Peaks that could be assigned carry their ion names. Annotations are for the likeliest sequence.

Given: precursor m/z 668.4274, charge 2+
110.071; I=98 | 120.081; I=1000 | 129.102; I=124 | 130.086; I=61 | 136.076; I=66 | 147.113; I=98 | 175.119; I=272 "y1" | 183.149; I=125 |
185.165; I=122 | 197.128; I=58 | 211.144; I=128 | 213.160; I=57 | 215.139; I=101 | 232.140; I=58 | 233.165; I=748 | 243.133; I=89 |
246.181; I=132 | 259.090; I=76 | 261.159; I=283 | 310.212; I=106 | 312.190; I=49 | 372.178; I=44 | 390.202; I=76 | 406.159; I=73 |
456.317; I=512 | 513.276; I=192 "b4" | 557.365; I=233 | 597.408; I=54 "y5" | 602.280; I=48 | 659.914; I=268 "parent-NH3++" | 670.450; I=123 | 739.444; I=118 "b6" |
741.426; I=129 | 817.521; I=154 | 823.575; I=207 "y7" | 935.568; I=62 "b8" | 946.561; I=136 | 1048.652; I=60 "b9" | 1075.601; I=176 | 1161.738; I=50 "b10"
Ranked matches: {"RIQDLIPVLLR": "firm, 99%"}
Elemental formula: C61H110N18O15; Theoretical neutral mass: 1334.8398 Da; Error: +0.3 ppm; Share of listed intensity explained: 20%; Backbone bonds with an ion: 5 of 10; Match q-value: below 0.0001; Protein: Atypical kinase COQ8B, mitochondrial (COQ8B, Q96D53); Position in protein: 465-475; Protein's organism: Homo sapiens; Neutral mass: 1334.840 Da; Residues whose order the peaks leave open: R1-D4, P7-V8

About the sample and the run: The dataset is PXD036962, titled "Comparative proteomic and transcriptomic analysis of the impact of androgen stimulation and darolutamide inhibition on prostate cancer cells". Source organism: Homo sapiens. Androgen-sensitive VCaP prostate cancer cells were stimulated with the synthetic androgen R1881 and treated with the AR antagonist darolutamide, and profiled by label-free proteomics at two time points. The study compares protein responses with transcript responses to androgen stimulation and AR inhibition. Experimental condition: strain: VCaP; material: prostate cancer cell line. The digestion used trypsin. Note that the data were acquired on Q Exactive Plus with HCD fragmentation.